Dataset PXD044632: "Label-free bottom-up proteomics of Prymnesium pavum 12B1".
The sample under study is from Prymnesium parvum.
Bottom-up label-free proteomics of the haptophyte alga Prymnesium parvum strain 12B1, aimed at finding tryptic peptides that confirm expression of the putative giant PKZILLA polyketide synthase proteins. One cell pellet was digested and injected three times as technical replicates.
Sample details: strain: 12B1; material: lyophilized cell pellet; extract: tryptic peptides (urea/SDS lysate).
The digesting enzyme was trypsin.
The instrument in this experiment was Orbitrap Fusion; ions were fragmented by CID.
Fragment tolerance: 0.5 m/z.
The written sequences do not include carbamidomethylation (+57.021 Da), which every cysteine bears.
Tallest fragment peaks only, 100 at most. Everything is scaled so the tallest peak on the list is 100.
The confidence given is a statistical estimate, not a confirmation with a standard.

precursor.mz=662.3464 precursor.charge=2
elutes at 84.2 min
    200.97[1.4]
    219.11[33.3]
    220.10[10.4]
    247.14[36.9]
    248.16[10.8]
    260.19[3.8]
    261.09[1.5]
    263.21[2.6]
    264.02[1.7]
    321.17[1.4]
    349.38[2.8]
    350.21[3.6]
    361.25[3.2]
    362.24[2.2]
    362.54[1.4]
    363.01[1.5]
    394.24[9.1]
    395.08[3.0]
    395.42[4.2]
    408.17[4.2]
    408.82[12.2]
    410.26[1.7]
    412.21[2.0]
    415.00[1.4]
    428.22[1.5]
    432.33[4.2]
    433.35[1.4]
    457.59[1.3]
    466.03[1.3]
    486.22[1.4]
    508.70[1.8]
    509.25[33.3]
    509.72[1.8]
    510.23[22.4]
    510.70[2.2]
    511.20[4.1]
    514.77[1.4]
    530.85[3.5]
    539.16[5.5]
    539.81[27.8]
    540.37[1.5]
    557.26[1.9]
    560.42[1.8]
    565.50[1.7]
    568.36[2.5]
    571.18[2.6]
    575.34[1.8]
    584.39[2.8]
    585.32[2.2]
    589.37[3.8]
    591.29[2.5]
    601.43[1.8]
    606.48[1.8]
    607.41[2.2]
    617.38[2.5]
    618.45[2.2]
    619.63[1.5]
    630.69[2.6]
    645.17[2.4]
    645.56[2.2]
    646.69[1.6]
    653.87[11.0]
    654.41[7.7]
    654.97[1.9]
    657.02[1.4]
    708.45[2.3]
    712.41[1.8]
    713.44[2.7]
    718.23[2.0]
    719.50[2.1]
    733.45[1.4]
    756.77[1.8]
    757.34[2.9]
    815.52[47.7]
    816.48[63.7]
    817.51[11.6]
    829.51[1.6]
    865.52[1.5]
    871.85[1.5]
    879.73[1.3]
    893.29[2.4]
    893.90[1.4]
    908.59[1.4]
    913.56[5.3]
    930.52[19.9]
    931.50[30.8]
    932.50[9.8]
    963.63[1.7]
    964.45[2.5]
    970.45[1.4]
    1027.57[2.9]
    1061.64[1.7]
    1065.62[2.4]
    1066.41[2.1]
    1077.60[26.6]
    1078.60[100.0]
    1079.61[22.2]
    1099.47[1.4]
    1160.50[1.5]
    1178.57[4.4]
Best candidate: FVFDPTGQATLK - 99%
PTMs: none
Error: -6.6 ppm
Explained intensity: 32%
Source protein: Ion transport domain-containing protein (AB1Y20_016059, A0AB34JZJ7)
Residues: 24-35
Species: Prymnesium parvum
Precursor neutral mass: 1322.678 Da
Stretches of unproven order: F1-V2, P5-T6, G7-Q8, L11-K12
Identified fragments:
219.11  a2
247.14  b2
260.19  y2
361.25  y3
394.24  b3
395.08  b3 M+1
432.33  y4
433.35  y4 M+1
509.25  b4
617.38  y6
815.52  y8
913.56  y9-NH3
930.52  y9
1077.60  y10